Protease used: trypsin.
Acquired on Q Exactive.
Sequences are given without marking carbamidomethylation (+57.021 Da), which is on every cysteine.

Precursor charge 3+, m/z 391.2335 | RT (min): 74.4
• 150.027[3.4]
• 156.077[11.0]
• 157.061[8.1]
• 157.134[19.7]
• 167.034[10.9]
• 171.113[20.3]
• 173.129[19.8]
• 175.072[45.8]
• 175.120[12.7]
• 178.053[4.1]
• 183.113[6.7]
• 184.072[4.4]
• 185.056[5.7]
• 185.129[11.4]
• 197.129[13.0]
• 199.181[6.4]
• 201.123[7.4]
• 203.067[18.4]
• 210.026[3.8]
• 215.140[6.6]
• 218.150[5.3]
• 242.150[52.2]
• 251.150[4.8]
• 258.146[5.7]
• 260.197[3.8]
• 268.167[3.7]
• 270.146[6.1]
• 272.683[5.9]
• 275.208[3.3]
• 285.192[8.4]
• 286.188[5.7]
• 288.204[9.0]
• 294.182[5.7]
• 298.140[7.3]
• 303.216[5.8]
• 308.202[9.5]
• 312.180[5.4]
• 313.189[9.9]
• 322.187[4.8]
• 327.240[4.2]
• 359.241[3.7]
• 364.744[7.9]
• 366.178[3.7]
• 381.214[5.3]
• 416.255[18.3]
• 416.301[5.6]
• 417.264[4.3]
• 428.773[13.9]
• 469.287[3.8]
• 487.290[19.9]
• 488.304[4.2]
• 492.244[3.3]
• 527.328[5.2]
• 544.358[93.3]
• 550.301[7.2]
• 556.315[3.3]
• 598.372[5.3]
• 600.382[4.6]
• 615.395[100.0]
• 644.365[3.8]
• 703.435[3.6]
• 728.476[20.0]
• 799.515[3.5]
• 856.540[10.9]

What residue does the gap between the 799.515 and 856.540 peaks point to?
For a gap of 57.025, the match is glycine (G), with residue mass 57.021.

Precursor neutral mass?
The m/z less the proton mass (1.00728), all multiplied by 3, is 1170.679 Da.

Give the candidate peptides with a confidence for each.
DSLGALAGAIRK
Estimated confidence: very high

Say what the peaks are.
internal AL-CO (157.13), internal LG (171.11), internal SL-CO (173.13), a2 (175.07), internal SL-H2O (183.11), b2-H2O (185.06), internal AL (185.13), internal SL (201.12), b2 (203.07), internal LGA (242.15), internal SLG (258.15), y5++ (272.68), y2-NH3 (286.19), b3-H2O (298.14), y2 (303.22), y6++ (308.20), internal GALA (313.19), y7++ (364.74), y3 (416.30), y9++ (428.77), y5-NH3 (527.33), y5 (544.36), y6-NH3 (598.37), y6 (615.40), y7 (728.48), y8 (799.52), y9 (856.54)

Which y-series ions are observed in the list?
y2, y3, y5, y6, y7, y8 and y9.

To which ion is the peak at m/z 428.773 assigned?
That's y9++ at m/z 428.773, in other words the last 9 residues (GALAGAIRK), charge 2+.